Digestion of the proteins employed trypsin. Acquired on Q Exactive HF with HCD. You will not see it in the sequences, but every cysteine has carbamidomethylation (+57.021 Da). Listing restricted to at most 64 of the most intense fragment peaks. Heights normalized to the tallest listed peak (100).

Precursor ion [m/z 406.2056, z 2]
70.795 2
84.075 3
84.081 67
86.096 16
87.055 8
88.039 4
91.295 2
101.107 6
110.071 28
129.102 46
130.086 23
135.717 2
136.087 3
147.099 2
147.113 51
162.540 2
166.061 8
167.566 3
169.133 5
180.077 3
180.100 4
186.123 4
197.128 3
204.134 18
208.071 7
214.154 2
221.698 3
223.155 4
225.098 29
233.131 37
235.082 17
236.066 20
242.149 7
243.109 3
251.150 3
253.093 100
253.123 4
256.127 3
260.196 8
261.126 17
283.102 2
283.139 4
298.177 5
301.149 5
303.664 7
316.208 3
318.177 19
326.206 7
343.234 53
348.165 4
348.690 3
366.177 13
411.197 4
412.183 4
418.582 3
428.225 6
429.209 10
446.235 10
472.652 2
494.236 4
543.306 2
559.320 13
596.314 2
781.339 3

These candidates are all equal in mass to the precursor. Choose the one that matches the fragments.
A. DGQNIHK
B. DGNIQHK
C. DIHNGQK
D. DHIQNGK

Option: D; peptide: DHIQNGK. Matched b and y ions: 2 for A, 2 for B, 4 for C and 9 for D.

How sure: 0.99
Annotation: b2 = 253.093; imm K-NH3 = 84.081; y1 = 147.113; y1-H2O = 129.102; a2 = 225.098; imm H = 110.071; y1-NH3 = 130.086; y3 = 318.177; y2 = 204.134; b2-H2O = 235.082; imm L/I = 86.096; b3 = 366.177; y5 = 559.320; y4 = 446.235; y4-NH3 = 429.209; imm N = 87.055; internal IQ = 242.149; y4-H2O = 428.225; imm K = 101.107; y3-NH3 = 301.149; internal HI-CO = 223.155; a1 = 88.039; y2-H2O = 186.123; b3-H2O = 348.165; b4 = 494.236; y6++ = 348.690; internal HI = 251.150; internal QN = 243.109; internal IQ-CO = 214.154